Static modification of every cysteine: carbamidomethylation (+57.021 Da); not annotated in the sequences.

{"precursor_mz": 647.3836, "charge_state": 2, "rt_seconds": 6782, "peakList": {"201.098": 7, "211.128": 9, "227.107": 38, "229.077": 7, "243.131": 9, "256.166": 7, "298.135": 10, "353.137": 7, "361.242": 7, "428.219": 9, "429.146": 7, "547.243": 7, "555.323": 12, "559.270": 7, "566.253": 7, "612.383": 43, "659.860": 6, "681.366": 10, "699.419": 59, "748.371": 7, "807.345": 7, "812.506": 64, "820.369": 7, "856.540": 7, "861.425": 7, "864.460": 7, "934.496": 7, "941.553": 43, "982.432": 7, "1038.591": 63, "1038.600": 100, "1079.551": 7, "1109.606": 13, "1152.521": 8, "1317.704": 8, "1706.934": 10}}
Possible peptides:
#1 ALAPELSPLNIR: 99%
Precursor error: +5.7 ppm; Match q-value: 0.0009; Measured neutral mass: 1292.753 Da; Order taken from the database: A1-L2, P8-R12
Assigned peaks: [(256.166, "b3"), (555.323, "y10²⁺"), (612.383, "y5"), (699.419, "y6"), (812.506, "y7"), (941.553, "y8"), (1038.591, "y9")]

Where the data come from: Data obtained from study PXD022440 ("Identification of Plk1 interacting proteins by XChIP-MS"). The specimen is from Xenopus laevis. Experimental condition: material: chromatin immunoprecipitate from sperm nuclei replicated in egg extract; extract: formaldehyde cross-linked chromatin immunoprecipitation, in-gel tryptic digest. Digested with trypsin. Analysis was carried out on TripleTOF 4600.